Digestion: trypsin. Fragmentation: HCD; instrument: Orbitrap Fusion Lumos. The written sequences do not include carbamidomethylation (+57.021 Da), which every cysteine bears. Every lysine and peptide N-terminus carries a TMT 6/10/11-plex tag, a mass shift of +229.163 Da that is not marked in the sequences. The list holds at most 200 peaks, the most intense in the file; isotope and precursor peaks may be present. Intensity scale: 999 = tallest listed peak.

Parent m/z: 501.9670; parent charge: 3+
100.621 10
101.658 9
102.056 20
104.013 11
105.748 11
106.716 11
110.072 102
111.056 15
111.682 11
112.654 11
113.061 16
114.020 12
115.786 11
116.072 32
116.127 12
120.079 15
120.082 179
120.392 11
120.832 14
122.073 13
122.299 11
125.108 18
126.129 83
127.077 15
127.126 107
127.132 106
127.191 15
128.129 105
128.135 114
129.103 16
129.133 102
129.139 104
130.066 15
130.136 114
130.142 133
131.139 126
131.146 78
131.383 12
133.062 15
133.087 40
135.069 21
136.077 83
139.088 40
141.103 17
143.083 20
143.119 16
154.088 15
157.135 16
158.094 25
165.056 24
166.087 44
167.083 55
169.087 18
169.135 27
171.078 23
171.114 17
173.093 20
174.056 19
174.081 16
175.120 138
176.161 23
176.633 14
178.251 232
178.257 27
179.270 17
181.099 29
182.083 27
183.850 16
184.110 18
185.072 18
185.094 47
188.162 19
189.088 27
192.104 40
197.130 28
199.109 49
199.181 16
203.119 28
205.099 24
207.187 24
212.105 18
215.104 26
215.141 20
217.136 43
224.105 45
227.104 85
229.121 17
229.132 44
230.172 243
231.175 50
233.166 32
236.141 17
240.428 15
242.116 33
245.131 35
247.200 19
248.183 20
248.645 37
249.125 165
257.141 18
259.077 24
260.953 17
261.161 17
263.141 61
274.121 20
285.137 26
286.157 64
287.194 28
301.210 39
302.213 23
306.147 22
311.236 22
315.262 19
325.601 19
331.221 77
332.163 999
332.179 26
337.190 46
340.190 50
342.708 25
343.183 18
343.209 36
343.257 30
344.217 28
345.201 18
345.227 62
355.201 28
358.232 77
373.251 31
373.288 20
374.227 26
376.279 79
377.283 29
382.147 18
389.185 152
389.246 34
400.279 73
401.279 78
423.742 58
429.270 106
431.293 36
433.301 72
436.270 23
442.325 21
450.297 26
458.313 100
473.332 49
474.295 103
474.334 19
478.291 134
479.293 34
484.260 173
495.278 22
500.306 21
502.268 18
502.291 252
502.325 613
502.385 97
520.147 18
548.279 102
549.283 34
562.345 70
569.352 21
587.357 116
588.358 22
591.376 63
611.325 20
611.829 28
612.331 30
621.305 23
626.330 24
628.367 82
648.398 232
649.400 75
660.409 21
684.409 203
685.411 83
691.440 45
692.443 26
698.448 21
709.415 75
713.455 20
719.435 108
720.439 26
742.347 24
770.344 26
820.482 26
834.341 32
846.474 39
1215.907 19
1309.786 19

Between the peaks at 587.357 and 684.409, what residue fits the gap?
Difference 97.052, in line with proline (P) (residue mass 97.053).

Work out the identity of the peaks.
102.06 imm E, 120.08 imm F, 126.13 tag reporter, 127.13 tag reporter, 127.13 tag reporter, 128.13 tag reporter, 128.14 tag reporter, 129.13 tag reporter, 129.14 tag reporter, 130.14 tag reporter, 130.14 tag reporter, 131.14 tag reporter, 131.15 tag reporter, 158.09 y1-NH3, 175.12 y1, 229.13 y2-NH3, 230.17 cleaved tag, 231.18 cleaved tag+i, 331.22 b1, 340.19 int(PEI), 342.71 y6^2, 345.23 y3, 450.30 a2, 458.31 y4, 478.29 b2, 479.29 b2+i, 569.35 y5-H2O, 587.36 y5, 588.36 y5+i, 591.38 b3, 648.40 b4, 649.40 b4+i, 684.41 y6, 685.41 y6+i, 691.44 a5, 692.44 a5+i, 719.44 b5, 720.44 b5+i, 820.48 b6

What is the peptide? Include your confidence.
1. TFLGATPEIVAR (near certain, 99%)